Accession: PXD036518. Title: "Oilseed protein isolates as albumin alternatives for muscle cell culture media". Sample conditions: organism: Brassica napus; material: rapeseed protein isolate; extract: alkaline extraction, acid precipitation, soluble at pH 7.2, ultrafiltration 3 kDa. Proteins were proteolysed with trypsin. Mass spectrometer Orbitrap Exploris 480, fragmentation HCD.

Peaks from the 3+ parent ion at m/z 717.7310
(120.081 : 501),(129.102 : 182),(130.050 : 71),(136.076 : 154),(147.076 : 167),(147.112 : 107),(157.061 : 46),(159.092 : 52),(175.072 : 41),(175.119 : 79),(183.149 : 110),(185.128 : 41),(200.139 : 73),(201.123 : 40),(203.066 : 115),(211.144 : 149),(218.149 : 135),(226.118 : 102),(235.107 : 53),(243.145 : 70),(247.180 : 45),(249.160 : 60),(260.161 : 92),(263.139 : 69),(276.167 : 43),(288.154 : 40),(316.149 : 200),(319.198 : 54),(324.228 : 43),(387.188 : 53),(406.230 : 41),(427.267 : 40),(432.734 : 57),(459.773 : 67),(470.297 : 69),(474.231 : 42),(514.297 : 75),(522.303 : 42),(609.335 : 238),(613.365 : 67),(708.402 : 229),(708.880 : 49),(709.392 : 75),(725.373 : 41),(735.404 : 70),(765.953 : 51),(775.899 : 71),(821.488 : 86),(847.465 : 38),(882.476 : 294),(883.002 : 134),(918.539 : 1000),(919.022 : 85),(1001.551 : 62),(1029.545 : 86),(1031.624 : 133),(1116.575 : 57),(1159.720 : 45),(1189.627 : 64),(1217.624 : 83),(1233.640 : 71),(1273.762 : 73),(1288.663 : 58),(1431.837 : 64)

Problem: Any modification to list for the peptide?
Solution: Modifications to report: none.

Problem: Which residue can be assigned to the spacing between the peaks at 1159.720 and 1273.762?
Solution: Here the gap is 114.042, a match for asparagine (N) with its residue mass of 114.043.

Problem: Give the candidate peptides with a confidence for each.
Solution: SDLASFVSANKLPLVSVFTR [firm, 99%]

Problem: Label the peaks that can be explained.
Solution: 918.539 y8, 120.081 imm(F), 609.335 y5, 708.402 y6, 316.149 b3, 211.144 internal LP, 883.002 y16++, 1031.624 y9, 203.066 b2, 183.149 internal LP-CO, 821.488 y7, 175.119 y1, 1273.762 y11, 1233.640 b12, 243.145 internal NK, 459.773 y8++, 1431.837 y13, 235.107 internal SF, 387.188 b4, 765.953 y14++, 1159.720 y10, 276.167 y2, 324.228 internal LPL, 522.303 y4, 175.072 a2, 185.128 internal LA, 288.154 a3, 427.267 internal ANKL

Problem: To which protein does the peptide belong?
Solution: Protein disulfide-isomerase (HID58_038712, A0ABQ8BPX7, Brassica napus), residues 465 to 484 (not unique: other genes encoding it, 3).